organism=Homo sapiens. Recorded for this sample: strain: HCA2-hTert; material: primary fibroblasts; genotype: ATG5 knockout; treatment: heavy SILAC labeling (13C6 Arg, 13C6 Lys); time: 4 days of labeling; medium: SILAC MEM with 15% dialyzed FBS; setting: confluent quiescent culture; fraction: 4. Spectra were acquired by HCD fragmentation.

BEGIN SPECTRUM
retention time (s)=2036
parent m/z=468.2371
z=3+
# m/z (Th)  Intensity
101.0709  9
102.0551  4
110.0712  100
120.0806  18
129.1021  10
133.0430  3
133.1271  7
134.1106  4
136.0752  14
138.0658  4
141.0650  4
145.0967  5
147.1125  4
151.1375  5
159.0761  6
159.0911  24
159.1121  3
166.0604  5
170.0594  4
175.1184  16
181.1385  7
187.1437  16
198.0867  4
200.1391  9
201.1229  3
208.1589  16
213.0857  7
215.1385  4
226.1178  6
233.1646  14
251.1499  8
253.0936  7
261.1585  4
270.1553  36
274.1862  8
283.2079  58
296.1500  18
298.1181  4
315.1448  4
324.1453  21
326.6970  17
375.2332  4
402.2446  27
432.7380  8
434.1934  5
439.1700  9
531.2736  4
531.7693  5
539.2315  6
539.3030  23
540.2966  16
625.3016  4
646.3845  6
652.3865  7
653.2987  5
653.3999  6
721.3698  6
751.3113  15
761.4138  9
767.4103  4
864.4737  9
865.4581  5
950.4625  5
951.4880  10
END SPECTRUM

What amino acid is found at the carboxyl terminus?
Arginine (R).

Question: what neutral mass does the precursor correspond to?
First m/z − 1.00728, then × 3: 1401.689 Da.

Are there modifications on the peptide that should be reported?
None.

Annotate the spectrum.
y1 +R 175.1184; y2 +V 274.1862; y3 +Q 402.2446; y4 +H 539.3030; y4^2 270.1553; y5 +I 652.3865; y5^2 326.6970; y6 +D 767.4103; y7 +P 864.4737; y7^2 432.7380; y8 +S 951.4880; b2 +HW 324.1453; b4 +QS 539.2315; b6 +PD 751.3113; y9-H2O^2 531.2736; y9-NH3^2 531.7693; b3-H2O 434.1934; a2 296.1500; internal-PD 213.0857; internal-IH 251.1499; internal-WQ 315.1448; imm(Q) 101.0709; imm(H) 110.0712; imm(W) 159.0911

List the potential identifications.
HWQSPDIHQVR
Match probability: 99%

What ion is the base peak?
The peak at m/z 110.0712 is imm(H): the immonium ion of histidine.

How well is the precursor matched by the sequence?
Using the theoretical m/z of 468.2373, one obtains an error of -0.5 ppm.